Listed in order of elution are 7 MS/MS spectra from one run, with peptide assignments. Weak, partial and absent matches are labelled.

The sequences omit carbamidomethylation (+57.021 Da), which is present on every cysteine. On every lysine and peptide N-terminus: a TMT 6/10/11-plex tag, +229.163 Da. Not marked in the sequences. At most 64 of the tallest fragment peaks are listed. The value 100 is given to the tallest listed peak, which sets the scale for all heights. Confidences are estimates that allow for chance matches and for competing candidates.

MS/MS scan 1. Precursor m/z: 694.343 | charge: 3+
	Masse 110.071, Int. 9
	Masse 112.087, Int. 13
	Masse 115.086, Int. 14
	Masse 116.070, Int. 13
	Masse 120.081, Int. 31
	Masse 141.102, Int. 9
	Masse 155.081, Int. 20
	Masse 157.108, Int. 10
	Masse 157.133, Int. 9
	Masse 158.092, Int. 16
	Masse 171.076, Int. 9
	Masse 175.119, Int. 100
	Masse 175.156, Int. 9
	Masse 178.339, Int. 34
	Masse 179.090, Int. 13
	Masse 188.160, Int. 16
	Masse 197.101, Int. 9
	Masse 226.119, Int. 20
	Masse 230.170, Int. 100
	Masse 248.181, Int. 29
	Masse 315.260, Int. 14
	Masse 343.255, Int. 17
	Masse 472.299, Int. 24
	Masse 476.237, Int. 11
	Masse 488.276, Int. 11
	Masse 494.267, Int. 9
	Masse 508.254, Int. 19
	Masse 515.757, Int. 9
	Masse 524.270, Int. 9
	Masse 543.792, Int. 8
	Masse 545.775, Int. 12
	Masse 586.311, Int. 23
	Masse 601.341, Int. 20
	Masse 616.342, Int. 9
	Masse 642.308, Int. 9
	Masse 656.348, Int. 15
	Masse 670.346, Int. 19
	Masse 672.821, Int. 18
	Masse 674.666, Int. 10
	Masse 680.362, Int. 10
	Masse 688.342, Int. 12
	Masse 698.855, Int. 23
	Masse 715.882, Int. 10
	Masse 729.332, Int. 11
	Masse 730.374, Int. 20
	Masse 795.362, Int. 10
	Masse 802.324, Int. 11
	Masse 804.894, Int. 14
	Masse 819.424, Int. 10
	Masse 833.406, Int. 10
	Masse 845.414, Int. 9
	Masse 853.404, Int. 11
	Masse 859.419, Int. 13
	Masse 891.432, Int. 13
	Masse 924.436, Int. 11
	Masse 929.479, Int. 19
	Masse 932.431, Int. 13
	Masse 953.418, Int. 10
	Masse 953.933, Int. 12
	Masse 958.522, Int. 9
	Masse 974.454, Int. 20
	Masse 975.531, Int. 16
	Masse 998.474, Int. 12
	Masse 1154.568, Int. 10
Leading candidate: LEEEEDRGQQLQAER with a sodium ion in place of a proton (+21.982 Da); the site is not settled 90%
Protein's organism: Homo sapiens
Matched peaks: 112.087 = immonium R-NH3, 157.108 = y1-H2O, 158.092 = y1-NH3, 175.119 = y1, 230.170 = cleaved tag, 315.260 = a1, 343.255 = b1, 472.299 = b2, 476.237 = y8^2, 545.775 = y9-NH3^2, 601.341 = b3, 688.342 = prec-H2O^3, 730.374 = b4, 859.419 = b5, 953.933 = b14^2, 974.454 = b6

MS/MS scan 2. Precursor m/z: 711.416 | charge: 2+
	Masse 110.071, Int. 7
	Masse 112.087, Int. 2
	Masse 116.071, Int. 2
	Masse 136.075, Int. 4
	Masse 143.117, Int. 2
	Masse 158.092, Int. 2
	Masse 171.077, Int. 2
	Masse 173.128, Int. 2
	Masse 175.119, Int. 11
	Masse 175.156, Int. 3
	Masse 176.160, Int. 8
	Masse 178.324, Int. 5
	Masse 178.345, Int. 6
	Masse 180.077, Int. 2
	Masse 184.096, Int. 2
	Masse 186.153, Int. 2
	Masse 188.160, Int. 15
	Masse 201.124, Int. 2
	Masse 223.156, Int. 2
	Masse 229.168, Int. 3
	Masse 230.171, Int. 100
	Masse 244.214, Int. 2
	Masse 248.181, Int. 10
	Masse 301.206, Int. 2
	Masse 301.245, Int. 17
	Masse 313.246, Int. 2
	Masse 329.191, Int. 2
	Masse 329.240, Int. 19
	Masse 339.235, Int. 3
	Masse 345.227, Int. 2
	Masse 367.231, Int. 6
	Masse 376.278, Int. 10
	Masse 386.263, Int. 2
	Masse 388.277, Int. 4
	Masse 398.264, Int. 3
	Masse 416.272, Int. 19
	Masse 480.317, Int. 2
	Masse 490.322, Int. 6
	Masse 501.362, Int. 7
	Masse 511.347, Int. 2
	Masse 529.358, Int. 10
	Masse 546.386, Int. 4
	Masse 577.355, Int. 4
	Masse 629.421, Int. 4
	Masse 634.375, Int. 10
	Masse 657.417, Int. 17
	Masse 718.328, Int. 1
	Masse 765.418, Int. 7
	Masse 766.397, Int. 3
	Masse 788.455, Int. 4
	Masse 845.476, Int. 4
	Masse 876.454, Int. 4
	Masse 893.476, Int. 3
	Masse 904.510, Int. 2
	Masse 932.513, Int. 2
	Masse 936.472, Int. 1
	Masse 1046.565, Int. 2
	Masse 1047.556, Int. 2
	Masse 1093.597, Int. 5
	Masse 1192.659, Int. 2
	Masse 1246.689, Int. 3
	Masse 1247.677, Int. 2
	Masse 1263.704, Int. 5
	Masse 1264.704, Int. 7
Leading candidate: VSLQMGSNK 99%
Protein's organism: Homo sapiens
Matched peaks: 230.171 = cleaved tag, 301.245 = a1, 329.240 = b1, 376.278 = y1, 388.277 = a2, 398.264 = b2-H2O, 416.272 = b2, 490.322 = y2, 501.362 = a3, 511.347 = b3-H2O, 529.358 = b3, 577.355 = y3, 629.421 = a4, 634.375 = y4, 657.417 = b4, 765.418 = y5, 788.455 = b5, 845.476 = b6, 876.454 = y6-NH3, 893.476 = y6, 932.513 = b7, 1046.565 = b8, 1093.597 = y8

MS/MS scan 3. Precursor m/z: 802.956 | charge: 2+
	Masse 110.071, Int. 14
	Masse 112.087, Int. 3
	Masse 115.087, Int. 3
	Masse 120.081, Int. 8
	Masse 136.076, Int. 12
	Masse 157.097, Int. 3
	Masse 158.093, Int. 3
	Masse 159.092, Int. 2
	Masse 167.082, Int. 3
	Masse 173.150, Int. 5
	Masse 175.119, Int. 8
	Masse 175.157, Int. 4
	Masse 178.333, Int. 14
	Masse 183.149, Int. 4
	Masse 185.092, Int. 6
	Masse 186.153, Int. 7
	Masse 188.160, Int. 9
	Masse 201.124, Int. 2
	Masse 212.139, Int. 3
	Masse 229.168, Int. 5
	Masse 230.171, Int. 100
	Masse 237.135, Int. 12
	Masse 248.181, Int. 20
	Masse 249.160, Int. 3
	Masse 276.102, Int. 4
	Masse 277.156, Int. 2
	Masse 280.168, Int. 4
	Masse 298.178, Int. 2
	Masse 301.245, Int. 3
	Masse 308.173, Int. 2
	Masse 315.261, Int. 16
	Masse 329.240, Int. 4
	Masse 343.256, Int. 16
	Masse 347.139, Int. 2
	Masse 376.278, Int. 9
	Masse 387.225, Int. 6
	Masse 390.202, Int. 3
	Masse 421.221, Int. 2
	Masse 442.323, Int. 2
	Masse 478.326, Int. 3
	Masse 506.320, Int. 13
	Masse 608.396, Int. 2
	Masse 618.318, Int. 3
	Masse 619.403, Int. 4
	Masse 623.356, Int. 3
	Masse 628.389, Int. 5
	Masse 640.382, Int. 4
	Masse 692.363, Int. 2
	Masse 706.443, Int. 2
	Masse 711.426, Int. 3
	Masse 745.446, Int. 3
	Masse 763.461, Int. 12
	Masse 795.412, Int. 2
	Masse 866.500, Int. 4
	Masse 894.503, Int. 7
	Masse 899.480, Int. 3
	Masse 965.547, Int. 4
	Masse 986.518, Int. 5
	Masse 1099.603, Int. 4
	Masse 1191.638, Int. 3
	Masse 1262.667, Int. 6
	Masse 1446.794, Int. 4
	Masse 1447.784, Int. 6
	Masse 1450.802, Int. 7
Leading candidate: IYISGMAPRPSLA 99%
Protein's organism: Homo sapiens
Matched peaks: 112.087 = immonium R-NH3, 136.076 = immonium Y, 230.171 = cleaved tag, 276.102 = internal SGM, 280.168 = internal PSL-H2O, 298.178 = internal PSL, 315.261 = a1, 343.256 = b1, 347.139 = internal SGMA, 387.225 = y4, 478.326 = a2, 506.320 = b2, 619.403 = b3, 623.356 = y6-NH3, 640.382 = y6, 706.443 = b4, 711.426 = y7, 745.446 = b5-H2O, 763.461 = b5, 894.503 = b6, 899.480 = y9, 965.547 = b7, 986.518 = y10, 1099.603 = y11, 1262.667 = y12

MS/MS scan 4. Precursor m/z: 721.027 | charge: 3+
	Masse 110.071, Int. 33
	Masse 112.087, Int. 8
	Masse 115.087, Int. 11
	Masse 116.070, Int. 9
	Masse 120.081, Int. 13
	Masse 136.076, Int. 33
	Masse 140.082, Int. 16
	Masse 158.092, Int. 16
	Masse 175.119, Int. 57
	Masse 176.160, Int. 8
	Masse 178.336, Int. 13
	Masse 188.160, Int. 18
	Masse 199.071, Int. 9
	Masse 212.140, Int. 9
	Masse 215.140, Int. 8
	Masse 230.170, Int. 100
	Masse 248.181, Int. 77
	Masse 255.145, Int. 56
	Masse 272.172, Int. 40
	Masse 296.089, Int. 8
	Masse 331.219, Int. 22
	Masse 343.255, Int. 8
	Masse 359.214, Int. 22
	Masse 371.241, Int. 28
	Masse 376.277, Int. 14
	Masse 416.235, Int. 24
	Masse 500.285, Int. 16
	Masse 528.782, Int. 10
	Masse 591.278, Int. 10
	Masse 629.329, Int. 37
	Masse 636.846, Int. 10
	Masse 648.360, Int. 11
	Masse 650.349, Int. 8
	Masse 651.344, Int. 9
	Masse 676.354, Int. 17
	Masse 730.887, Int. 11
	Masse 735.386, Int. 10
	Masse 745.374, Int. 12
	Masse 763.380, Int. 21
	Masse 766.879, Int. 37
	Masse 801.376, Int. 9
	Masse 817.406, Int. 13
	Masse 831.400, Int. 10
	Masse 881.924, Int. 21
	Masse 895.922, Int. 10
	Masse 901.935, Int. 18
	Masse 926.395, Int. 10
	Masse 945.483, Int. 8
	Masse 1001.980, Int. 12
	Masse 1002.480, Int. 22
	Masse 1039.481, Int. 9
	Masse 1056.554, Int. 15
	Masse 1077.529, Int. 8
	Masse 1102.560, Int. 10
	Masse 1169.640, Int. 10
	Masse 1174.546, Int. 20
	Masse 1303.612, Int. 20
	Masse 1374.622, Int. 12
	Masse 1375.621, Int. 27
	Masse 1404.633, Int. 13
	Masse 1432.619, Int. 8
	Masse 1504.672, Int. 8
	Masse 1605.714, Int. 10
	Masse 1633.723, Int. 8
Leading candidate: unknown

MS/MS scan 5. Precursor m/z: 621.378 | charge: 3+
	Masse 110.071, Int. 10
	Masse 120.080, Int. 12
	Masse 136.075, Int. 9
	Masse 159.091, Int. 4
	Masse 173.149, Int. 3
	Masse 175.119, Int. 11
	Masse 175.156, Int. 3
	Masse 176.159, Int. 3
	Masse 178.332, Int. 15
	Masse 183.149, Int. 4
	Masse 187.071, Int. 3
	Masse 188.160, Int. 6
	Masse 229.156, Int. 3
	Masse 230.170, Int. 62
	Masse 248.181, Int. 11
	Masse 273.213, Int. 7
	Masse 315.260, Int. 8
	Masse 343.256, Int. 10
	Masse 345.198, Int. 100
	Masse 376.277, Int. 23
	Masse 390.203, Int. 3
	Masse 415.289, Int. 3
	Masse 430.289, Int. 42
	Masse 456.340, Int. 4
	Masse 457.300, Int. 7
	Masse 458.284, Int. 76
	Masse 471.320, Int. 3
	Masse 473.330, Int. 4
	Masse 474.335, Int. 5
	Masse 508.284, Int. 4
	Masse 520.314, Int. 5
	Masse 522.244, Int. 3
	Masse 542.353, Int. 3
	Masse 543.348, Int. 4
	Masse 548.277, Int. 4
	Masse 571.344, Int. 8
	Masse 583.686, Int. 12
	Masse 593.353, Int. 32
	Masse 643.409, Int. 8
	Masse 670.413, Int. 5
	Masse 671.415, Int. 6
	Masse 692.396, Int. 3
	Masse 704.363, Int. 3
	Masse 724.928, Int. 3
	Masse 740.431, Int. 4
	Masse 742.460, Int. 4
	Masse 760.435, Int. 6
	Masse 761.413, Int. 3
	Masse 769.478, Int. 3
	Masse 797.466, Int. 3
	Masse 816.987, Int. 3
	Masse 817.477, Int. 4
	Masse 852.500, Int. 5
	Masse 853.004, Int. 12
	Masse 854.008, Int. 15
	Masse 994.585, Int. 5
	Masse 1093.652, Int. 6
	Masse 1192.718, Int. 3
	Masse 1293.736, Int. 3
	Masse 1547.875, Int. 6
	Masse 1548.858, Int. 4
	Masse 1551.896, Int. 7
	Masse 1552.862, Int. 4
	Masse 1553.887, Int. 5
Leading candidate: LGGNVVVSLEGKPL with a sodium ion in place of a proton (+21.982 Da); the site is not settled 40%
Matched peaks: 229.156 = y2, 230.170 = cleaved tag, 315.260 = a1, 343.256 = b1, 457.300 = b3, 543.348 = a4, 571.344 = b4, 670.413 = b5, 760.435 = y13^2, 769.478 = b6, 994.585 = y7, 1093.652 = y8, 1192.718 = y9

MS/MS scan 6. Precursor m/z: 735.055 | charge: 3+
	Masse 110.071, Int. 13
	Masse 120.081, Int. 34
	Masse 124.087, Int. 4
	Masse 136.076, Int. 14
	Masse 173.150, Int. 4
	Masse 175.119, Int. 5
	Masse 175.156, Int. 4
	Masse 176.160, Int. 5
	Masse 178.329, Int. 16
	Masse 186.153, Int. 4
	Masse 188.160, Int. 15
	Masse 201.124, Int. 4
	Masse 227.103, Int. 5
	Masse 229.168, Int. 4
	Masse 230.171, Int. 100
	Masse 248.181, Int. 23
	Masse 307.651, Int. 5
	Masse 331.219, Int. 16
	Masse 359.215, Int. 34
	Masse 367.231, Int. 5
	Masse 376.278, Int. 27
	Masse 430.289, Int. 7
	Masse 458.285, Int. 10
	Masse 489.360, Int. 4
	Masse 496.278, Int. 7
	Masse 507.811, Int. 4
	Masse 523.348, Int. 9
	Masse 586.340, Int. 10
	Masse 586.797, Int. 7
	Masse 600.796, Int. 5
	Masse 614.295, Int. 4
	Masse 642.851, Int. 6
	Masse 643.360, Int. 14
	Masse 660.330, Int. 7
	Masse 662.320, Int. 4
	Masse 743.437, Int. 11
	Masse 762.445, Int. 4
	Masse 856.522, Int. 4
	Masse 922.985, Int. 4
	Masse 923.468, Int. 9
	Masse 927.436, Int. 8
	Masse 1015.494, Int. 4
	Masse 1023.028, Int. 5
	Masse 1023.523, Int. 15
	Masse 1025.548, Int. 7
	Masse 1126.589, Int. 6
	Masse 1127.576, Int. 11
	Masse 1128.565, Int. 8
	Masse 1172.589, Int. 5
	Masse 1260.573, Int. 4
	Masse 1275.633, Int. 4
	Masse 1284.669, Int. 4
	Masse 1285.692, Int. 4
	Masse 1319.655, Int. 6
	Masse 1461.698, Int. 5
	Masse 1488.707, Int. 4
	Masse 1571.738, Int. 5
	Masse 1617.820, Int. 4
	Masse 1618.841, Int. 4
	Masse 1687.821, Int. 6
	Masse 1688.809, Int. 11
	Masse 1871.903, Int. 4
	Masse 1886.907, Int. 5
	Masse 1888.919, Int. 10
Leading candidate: unassigned

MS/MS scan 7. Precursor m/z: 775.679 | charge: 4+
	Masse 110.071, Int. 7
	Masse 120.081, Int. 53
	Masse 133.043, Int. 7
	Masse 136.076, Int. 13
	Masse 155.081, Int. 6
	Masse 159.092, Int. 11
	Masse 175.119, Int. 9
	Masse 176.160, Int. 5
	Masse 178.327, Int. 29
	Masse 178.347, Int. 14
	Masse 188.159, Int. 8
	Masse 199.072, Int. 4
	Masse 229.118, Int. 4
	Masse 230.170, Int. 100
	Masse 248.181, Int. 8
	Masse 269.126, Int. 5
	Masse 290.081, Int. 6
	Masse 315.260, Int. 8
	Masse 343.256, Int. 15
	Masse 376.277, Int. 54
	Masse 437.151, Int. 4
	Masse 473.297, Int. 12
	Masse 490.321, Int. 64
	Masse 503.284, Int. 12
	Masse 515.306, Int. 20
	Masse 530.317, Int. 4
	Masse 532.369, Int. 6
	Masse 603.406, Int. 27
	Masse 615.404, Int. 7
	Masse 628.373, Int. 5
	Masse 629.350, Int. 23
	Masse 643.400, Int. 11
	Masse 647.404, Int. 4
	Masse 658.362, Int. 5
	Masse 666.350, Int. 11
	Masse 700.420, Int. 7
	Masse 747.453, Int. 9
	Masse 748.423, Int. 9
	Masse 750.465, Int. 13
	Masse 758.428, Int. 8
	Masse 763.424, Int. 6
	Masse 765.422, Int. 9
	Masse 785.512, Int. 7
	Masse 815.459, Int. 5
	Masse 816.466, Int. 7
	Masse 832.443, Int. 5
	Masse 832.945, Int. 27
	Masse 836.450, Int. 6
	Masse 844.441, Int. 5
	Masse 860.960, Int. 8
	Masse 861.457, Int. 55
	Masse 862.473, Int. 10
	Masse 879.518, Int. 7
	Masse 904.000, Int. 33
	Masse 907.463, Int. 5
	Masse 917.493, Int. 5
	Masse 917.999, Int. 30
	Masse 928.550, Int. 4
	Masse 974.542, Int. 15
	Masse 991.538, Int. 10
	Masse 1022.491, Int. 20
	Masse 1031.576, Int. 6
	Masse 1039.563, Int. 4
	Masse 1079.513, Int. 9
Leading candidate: IGN[Deamidated]NFMDGLKDGIILCEFINK 95%
Protein's organism: Homo sapiens
Matched peaks: 120.081 = immonium F, 133.043 = immonium C(cam), 230.170 = cleaved tag, 290.081 = internal CE, 315.260 = a1, 343.256 = b1, 376.277 = y1, 437.151 = internal CEF, 473.297 = y2-NH3, 490.321 = y2, 515.306 = b3, 530.317 = internal KDG, 603.406 = y3, 629.350 = b4, 643.400 = internal DGLK, 832.945 = b11^2, 861.457 = b12^2, 862.473 = y18^3, 879.518 = y5, 907.463 = b6, 917.999 = b13^2, 974.542 = b14^2, 1022.491 = b7, 1039.563 = y6, 1079.513 = b8

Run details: The analysed material came from Homo sapiens. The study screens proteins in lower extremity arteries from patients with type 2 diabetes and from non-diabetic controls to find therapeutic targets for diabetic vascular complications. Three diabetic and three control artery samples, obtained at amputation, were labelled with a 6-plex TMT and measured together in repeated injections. Experimental condition: material: lower extremity artery. Proteins were proteolysed with trypsin. Peptides were fragmented with HCD and the spectra were recorded on TripleTOF 5600.